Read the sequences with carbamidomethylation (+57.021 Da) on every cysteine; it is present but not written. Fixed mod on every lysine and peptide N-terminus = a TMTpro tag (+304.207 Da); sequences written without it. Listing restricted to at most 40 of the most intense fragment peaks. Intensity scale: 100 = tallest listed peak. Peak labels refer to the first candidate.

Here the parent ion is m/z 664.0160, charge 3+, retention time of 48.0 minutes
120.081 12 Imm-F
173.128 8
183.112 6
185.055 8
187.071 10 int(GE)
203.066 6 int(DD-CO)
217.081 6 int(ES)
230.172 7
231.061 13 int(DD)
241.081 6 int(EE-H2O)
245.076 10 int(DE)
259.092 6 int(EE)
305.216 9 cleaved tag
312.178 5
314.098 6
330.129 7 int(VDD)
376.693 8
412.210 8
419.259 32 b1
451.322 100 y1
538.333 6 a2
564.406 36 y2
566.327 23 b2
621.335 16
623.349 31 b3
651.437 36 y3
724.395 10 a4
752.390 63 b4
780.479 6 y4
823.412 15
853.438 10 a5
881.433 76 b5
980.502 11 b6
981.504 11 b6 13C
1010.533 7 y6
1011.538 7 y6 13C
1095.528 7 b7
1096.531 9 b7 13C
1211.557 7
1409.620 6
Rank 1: NFGEEVDDESLK - firm
PTMs: only the fixed ones
Calculated monoisotopic mass: 1989.0188 Da
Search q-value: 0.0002
Species: Homo sapiens
Neutral mass: 1989.026 Da

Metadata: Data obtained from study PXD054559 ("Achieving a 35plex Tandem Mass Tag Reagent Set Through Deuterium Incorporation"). Species: Homo sapiens. The study extends TMTpro isobaric tagging to a 35-plex set by adding deuterium-containing reporter variants, normalising non-deuterated and deuterated channels as separate sub-plexes joined by a bridge channel. The approach was applied to compare protein expression between human cell lines and to a cysteine chemoproteomics experiment for compounds binding Pin1 cysteine-113. Recorded for this sample: material: cells. The protein sample was treated with trypsin for digestion. The fragmentation method was HCD.